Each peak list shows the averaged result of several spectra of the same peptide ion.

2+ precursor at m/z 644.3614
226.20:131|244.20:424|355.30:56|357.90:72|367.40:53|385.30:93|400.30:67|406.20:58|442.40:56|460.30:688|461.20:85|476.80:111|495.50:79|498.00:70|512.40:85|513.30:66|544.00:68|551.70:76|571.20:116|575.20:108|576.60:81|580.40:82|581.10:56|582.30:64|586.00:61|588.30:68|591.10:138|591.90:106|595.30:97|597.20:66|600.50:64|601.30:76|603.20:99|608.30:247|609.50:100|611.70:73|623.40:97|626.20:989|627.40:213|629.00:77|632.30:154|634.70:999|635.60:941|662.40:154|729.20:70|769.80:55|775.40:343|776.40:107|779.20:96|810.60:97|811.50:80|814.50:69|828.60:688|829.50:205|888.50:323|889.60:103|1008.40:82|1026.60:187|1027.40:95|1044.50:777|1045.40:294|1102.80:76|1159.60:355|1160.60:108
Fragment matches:
244.20 → y2
460.30 → y4
575.20 → y5
662.40 → y6
775.40 → y7
888.50 → y8
1102.80 → y10
1159.60 → y11
580.40 → y11(2+)
400.30 → b4
626.20 → b6
828.60 → b8
1044.50 → b10
226.20 → y2-H2O
355.30 → y3-H2O
442.40 → y4-H2O
495.50 → b5-H2O
608.30 → b6-H2O
810.60 → b8-H2O
1026.60 → b10-H2O
461.20 → y4 13C
776.40 → y7 13C
829.50 → b8 13C
889.60 → y8 13C
1027.40 → b10-H2O 13C
1045.40 → b10 13C
1160.60 → y11 13C
Peptide candidates: {"KGTIILSDSEPK": 0.99}
PTMs: none
Calculated monoisotopic mass: 1286.7082 Da
Source protein: Curved DNA-binding protein (cdb4, Q09184)
Protein positions: 330-341
Residues the ladder does not order: T3-I4, S9-E10, P11-K12

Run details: Source organism: Schizosaccharomyces pombe. Spectra were acquired by CID fragmentation. Expect fragment mass errors of up to 0.5 m/z.